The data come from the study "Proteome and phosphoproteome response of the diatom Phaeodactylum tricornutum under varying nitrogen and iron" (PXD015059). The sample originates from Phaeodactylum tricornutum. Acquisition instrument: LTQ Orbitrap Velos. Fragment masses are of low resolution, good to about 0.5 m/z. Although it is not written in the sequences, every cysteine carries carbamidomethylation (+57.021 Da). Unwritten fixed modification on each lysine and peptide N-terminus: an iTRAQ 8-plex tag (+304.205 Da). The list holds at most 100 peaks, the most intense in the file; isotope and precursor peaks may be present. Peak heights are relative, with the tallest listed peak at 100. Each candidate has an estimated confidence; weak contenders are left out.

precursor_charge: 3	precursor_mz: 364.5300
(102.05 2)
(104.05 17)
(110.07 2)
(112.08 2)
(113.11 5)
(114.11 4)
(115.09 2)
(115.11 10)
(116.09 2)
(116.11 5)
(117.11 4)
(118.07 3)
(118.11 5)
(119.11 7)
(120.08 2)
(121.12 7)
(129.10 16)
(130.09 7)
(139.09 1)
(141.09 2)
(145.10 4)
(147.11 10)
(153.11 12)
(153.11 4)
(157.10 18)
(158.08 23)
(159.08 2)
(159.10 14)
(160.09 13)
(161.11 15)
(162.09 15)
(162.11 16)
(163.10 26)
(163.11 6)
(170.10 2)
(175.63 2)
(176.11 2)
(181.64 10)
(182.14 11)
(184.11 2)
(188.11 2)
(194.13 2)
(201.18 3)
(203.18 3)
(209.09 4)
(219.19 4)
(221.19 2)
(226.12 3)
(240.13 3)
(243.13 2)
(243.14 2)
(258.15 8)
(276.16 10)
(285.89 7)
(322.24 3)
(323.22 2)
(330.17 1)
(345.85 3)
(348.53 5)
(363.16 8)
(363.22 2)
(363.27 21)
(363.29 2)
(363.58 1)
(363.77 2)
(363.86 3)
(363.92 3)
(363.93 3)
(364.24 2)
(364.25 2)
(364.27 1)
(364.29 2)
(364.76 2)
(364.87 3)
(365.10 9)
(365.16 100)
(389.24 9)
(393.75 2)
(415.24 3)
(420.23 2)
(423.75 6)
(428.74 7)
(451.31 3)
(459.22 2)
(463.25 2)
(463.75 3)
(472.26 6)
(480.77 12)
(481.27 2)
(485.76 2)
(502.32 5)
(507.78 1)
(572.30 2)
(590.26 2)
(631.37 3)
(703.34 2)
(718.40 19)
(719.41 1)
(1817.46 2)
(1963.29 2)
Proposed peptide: no confident match
Observed mass: 1090.568 Da